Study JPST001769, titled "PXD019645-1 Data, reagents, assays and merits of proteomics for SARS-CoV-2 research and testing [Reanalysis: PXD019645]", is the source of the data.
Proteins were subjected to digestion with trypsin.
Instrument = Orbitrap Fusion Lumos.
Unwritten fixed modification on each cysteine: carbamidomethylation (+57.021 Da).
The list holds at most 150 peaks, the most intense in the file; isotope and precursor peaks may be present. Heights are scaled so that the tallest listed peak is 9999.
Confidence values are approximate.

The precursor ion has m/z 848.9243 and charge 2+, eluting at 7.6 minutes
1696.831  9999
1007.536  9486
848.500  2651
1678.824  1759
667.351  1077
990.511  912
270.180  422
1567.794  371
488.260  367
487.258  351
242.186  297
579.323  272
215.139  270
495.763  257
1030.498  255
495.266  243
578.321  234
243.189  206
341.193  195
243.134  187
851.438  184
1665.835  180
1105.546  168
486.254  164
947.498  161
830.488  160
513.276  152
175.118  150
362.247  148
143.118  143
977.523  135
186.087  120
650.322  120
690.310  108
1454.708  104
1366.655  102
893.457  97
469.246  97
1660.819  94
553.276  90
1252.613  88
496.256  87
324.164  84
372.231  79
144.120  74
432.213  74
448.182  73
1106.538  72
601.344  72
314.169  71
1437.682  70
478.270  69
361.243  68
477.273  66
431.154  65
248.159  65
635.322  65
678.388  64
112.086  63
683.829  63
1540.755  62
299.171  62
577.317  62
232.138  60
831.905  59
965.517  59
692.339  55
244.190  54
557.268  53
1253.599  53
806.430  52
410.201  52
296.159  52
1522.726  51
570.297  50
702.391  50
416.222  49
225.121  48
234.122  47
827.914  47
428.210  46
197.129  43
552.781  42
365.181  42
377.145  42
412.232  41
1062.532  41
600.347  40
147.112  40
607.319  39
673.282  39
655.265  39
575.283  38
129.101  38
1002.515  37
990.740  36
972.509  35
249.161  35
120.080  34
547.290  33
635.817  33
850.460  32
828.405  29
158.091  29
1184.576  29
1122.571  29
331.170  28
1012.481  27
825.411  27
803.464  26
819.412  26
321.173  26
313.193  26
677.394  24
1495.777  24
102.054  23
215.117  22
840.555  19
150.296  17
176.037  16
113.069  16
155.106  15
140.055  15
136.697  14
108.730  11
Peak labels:
- 175.118: y1
- 232.138: y2
- 416.222: y4
- 513.276: y5
- 570.297: y6
- 667.351: y7
- 412.232: y8^2
- 1007.536: y10
- 1122.571: y11
- 635.322: y12^2
- 692.339: y13^2
- 1454.708: y14
- 1567.794: y15
- 243.134: b2
- 314.169: b3
- 428.210: b4
- 575.283: b5
- 690.310: b6
- 1030.498: b9
- 1184.576: b11
- 1522.726: b15
- 158.091: y1-17
- 495.266: y5-18
- 496.256: y5-17
- 553.276: y6-17
- 650.322: y7-17
- 806.430: y8-17
- 893.457: y9-17
- 990.511: y10-17
- 495.763: y10-17^2
- 1105.546: y11-17
- 552.781: y11-18^2
- 1252.613: y12-17
- 1366.655: y13-17
- 683.829: y13-17^2
- 1437.682: y14-17
- 225.121: b2-18
- 296.159: b3-18
- 410.201: b4-18
- 557.268: b5-18
- 673.282: b6-17
- 1012.481: b9-18
- 102.054: a1
- 215.139: a2
- 547.290: a5
- 1696.831: precursor
- 186.087: internal AN
- 299.171: internal LAN
- 341.193: internal PSR
- 377.145: internal NFD
- 448.182: internal ANFD
- 112.086: R-17 immonium
- 120.080: F immonium
Best candidate: ELANFDPSRPGPPSGR [90%]
Formula: C73H113N23O24 | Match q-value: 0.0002 | Precursor neutral mass: 1695.834 Da